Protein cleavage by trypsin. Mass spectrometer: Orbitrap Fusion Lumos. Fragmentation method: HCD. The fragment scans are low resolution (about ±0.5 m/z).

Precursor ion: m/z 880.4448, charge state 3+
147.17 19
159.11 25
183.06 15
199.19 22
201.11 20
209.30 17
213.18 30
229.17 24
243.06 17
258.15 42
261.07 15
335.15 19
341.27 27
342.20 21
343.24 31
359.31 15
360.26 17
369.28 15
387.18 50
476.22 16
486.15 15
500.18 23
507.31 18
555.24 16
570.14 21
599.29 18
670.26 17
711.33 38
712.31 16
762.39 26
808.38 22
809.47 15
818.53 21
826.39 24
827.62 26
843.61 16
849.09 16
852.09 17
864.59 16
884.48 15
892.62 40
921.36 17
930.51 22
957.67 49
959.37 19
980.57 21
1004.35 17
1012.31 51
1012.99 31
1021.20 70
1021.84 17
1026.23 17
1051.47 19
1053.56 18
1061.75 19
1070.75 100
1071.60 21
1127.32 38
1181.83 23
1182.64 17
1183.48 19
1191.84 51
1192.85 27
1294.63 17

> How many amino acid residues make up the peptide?
Its length is 24 residues.

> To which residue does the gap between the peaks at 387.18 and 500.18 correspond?
The separation is 113.00, consistent with leucine or isoleucine (L/I) at residue mass 113.08.

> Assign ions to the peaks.
147.17 [y1]; 335.15 [y3]; 507.31 [y5]; 711.33 [y7]; 826.39 [y8]; 1294.63 [y12]; 762.39 [y14^2]; 892.62 [y16^2]; 1021.20 [y18^2]; 1070.75 [y19^2]; 1127.32 [y20^2]; 1191.84 [y21^2]; 159.11 [b2]; 258.15 [b3]; 387.18 [b4]; 500.18 [b5]; 599.29 [b6]; 808.38 [y8-H2O]; 369.28 [b4-H2O]; 712.31 [y7 M+1]; 809.47 [y8-H2O M+1]

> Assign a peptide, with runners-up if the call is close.
#1 SAVELVQEFLNDLNKLDGFGDSTK	firm, 99%

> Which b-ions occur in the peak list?
b2, b3, b4, b5 and b6.

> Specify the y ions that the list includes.
y1, y3, y5, y7, y8, y12, y14, y16, y18, y19, y20 and y21.

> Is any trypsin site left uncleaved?
The sequence shows 1: after K15.

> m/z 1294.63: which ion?
That's y12 at m/z 1294.63, in other words the last 12 residues (LNKLDGFGDSTK), charge 1+.